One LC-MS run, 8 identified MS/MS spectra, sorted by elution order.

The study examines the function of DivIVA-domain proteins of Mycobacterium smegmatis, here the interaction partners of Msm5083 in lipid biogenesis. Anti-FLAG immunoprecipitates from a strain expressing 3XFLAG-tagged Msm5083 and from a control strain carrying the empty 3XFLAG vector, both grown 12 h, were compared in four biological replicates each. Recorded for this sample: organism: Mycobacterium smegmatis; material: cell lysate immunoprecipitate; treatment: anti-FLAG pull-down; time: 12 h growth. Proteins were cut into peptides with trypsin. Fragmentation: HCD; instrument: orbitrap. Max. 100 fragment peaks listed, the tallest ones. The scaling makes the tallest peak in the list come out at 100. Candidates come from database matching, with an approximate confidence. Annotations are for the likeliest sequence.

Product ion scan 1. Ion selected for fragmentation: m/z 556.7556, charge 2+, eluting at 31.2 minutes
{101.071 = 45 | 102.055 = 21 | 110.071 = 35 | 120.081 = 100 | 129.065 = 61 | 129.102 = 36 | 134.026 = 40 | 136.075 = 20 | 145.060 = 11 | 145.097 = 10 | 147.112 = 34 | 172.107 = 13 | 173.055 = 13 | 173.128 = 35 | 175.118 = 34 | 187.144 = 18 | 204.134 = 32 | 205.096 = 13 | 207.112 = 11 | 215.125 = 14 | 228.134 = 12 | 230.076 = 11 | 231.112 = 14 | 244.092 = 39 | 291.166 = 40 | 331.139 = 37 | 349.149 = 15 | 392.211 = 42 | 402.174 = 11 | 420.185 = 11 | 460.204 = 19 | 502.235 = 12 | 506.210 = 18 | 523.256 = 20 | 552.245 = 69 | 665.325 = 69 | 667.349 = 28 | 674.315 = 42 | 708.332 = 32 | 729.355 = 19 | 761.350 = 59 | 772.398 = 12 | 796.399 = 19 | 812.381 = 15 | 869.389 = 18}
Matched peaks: 147.112 = y1 | 204.134 = y2 | 291.166 = y3 | 392.211 = y4 | 552.245 = y5 | 665.325 = y6 | 129.065 = b2 | 244.092 = b3 | 129.102 = y1-H2O | 101.071 = a2 | 145.060 = internal-SG | 173.055 = internal-GD | 205.096 = internal-GF | 230.076 = internal-GDG | 120.081 = imm F
Possible identities:
  AGDGFIC[+57.0215]TSGK (confidence 99%)

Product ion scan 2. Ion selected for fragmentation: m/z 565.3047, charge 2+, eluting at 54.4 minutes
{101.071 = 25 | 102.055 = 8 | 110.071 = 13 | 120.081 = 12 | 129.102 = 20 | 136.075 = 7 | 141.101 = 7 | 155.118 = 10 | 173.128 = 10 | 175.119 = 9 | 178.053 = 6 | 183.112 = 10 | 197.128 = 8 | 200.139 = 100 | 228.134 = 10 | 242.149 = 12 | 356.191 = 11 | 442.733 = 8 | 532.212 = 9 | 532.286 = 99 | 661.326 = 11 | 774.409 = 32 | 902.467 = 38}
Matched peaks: 175.119 = y1 | 532.286 = y4 | 661.326 = y5 | 774.409 = y6 | 902.467 = y7 | 228.134 = b2 | 356.191 = b3 | 442.733 = y7-H2O++ | 200.139 = a2 | 242.149 = internal-IQ | 101.071 = imm Q | 102.055 = imm E | 136.075 = imm Y
Possible identities:
  NIQLEPPYR (confidence 99%)

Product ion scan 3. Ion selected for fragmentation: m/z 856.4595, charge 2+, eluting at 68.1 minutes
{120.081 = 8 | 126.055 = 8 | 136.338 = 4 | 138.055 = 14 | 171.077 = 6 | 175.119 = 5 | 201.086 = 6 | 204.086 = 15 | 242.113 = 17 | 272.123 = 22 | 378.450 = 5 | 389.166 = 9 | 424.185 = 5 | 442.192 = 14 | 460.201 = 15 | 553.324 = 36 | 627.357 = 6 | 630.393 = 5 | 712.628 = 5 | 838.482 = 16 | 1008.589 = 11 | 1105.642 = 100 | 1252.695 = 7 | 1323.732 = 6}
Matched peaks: 175.119 = y1 | 630.393 = y6 | 838.482 = y8 | 1008.589 = y10 | 1105.642 = y11 | 553.324 = y11++ | 1252.695 = y12 | 1323.732 = y13 | 389.166 = b4 | 460.201 = b5 | 171.077 = b2-H2O | 242.113 = b3-H2O | 442.192 = b5-H2O | 201.086 = internal-AE | 272.123 = internal-AEA | 120.081 = imm F
Possible identities:
  STAEAFPGLAHTAALVR (confidence 90%)

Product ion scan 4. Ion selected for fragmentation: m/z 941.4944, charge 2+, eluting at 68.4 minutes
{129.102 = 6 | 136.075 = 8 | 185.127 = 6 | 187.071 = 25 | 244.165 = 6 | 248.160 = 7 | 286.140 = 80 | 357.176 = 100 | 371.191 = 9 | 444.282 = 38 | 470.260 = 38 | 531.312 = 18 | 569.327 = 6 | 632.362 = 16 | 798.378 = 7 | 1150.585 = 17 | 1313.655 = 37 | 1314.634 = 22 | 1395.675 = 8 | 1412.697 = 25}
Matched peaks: 248.160 = y2 | 444.282 = y4 | 531.312 = y5 | 632.362 = y6 | 1150.585 = y11 | 1313.655 = y12 | 187.071 = b2 | 286.140 = b3 | 357.176 = b4 | 470.260 = b5 | 569.327 = b6 | 129.102 = y1-H2O | 185.127 = internal-AI | 136.075 = imm Y
Possible identities:
  DAVAIVYTNTTTTSPVTK (confidence 99%)

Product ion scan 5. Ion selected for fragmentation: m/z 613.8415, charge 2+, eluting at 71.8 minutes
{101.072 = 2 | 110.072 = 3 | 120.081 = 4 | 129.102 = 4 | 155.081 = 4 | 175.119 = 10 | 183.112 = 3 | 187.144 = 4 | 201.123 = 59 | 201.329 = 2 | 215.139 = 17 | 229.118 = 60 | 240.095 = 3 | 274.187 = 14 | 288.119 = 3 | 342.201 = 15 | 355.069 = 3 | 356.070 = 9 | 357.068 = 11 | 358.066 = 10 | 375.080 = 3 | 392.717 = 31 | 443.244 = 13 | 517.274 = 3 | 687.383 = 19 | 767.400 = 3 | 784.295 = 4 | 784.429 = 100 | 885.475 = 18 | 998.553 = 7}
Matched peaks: 175.119 = y1 | 274.187 = y2 | 517.274 = y4 | 687.383 = y6 | 784.429 = y7 | 392.717 = y7++ | 885.475 = y8 | 998.553 = y9 | 229.118 = b2 | 342.201 = b3 | 443.244 = b4 | 767.400 = y7-NH3 | 201.123 = a2 | 155.081 = internal-PG | 187.144 = internal-LT-CO | 215.139 = internal-LT
Possible identities:
  DLLTPGINEVR (confidence 99%)

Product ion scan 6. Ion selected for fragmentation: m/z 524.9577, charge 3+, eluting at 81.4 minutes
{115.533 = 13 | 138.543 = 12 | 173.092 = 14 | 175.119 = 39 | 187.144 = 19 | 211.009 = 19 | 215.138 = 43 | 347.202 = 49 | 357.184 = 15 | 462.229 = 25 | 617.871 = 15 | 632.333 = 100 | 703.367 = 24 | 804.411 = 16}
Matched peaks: 175.119 = y1 | 347.202 = y3 | 462.229 = y4 | 632.333 = y6 | 703.367 = y7 | 804.411 = y8 | 215.138 = b2 | 187.144 = a2 | 173.092 = internal-TA
Possible identities:
  ITELAAGLTAGLDTAR (confidence 90%)

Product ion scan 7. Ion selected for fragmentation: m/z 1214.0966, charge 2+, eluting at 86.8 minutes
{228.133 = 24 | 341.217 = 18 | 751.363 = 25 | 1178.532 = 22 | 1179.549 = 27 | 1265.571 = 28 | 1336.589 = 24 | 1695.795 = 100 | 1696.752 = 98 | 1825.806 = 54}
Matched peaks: 751.363 = y7 | 1178.532 = y12 | 1265.571 = y13 | 1336.589 = y14 | 1695.795 = y17 | 228.133 = b3 | 341.217 = b4
Possible identities:
  GGLLYVEPVYASPGASDAASSYPR (confidence 90%)

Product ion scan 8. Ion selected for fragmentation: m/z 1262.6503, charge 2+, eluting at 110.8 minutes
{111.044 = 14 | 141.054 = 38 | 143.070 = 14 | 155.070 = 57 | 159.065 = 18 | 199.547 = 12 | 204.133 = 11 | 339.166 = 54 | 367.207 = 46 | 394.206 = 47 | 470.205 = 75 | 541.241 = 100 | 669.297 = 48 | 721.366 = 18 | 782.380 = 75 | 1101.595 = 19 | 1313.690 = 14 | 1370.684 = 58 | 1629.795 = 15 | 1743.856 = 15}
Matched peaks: 204.133 = y2 | 721.366 = y7 | 1101.595 = y11 | 1313.690 = y13 | 1370.684 = y14 | 1629.795 = y17 | 339.166 = b3 | 470.205 = b4 | 541.241 = b5 | 669.297 = b6 | 782.380 = b7
Possible identities:
  [-17.0265]-QLNMAQIITSAGPDPVAITTESVGK (confidence 90%)